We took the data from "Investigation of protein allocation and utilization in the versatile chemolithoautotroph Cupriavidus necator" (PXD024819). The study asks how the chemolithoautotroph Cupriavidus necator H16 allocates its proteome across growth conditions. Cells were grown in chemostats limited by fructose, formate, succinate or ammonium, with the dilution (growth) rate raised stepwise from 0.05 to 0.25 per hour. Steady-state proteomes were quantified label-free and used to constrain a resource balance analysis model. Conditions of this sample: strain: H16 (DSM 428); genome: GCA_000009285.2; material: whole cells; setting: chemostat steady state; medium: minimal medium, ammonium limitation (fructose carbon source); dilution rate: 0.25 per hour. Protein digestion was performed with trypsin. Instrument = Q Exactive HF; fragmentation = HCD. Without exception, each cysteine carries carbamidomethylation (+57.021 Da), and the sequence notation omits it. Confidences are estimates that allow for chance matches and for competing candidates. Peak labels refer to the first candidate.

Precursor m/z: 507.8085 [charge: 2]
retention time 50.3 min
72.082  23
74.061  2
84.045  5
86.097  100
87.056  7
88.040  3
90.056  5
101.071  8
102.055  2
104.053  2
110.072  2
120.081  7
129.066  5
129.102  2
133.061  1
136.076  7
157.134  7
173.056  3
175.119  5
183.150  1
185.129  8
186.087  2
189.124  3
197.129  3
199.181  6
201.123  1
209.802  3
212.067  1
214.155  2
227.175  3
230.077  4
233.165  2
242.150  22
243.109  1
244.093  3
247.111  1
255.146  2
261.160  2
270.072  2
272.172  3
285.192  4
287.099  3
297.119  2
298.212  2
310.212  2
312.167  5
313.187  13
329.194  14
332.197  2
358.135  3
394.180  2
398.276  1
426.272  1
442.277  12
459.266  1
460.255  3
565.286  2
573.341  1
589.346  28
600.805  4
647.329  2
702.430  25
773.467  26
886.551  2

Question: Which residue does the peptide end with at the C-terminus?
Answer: That is arginine (R).

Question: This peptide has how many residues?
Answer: The peptide is 10 residues long.

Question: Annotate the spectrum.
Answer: 86.097 -> imm L/I; 101.071 -> a2+; 120.081 -> imm F; 129.066 -> b2+; 157.134 -> int(AI-CO); 175.119 -> y1+; 185.129 -> int(AI); 214.155 -> a3+; 233.165 -> int(LF-CO); 242.150 -> b3+; 255.146 -> y2-NH3+; 261.160 -> int(LF); 272.172 -> y2+; 285.192 -> a4+; 298.212 -> int(IAL); 312.167 -> y3-NH3+; 313.187 -> b4+; 329.194 -> y3+; 332.197 -> int(ALF); 398.276 -> a5+; 426.272 -> b5+; 442.277 -> y4+; 573.341 -> b6+; 589.346 -> y5+; 702.430 -> y6+; 773.467 -> y7+; 886.551 -> y8+

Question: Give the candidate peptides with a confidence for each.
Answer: GAIALFIGPR - 0.99

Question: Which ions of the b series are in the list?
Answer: b2, b3, b4, b5 and b6.

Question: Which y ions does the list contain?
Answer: y1, y2, y3, y4, y5, y6, y7 and y8.

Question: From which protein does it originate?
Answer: Aromatic ring-hydroxylating dioxygenase subunit alpha (H16_A0063, Q0KFK6), residues 258 to 267.

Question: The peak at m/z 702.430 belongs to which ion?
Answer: You are looking at y6+ at m/z 702.430, which corresponds to the last 6 residues (LFIGPR), charge 1+.